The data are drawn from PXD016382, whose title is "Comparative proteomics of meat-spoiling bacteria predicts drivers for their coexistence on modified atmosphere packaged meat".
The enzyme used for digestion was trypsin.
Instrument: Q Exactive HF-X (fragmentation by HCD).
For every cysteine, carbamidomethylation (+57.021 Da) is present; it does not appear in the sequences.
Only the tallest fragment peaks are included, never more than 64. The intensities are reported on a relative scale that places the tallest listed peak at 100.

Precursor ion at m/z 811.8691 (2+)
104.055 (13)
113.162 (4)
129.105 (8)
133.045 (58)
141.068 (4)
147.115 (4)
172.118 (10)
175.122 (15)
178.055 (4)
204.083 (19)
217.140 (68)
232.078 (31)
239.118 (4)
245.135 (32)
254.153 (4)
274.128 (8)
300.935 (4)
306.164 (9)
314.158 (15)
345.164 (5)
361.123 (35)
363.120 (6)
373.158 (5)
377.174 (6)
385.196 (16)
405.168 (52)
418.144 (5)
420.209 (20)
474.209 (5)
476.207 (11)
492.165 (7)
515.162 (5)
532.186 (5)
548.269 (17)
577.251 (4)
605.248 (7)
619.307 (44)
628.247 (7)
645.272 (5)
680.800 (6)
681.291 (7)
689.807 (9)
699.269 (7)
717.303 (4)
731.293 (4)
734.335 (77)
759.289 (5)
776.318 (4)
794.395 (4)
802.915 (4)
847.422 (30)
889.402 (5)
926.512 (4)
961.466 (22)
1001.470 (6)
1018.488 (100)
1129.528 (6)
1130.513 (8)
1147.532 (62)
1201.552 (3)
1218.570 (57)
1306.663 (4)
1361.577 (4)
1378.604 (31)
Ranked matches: {"MLCAEGNIDAQNMR": "secure, 99%"}
Calculated mass: 1621.7011 Da
Precursor error: +13.9 ppm
Explained intensity: 86%
Bonds covered: 12 of 13
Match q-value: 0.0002
Protein's organism: Brochothrix thermosphacta
Precursor neutral mass: 1621.724 Da
Order not shown by the fragments: M1-L2
Assigned peaks:
imm. M: 104.06
imm. C(cam): 133.05
y1: 175.12
internal CA-CO: 204.08
a2: 217.14
internal CA: 232.08
b2: 245.14
internal LC: 274.13
y2: 306.16
internal LCA: 345.16
internal CAE: 361.12
a3: 377.17
b3: 405.17
internal CAEG: 418.14
y3: 420.21
internal LCAE: 474.21
b4: 476.21
y4: 548.27
b5: 605.25
y5: 619.31
y12-H2O++: 680.80
y12-NH3++: 681.29
y12++: 689.81
y6-NH3: 717.30
y6: 734.34
b7-NH3: 759.29
b7: 776.32
y7: 847.42
b8: 889.40
y8: 961.47
y9-NH3: 1001.47
y9: 1018.49
y10-H2O: 1129.53
y10-NH3: 1130.51
y10: 1147.53
y11-NH3: 1201.55
y11: 1218.57
y12-NH3: 1361.58
y12: 1378.60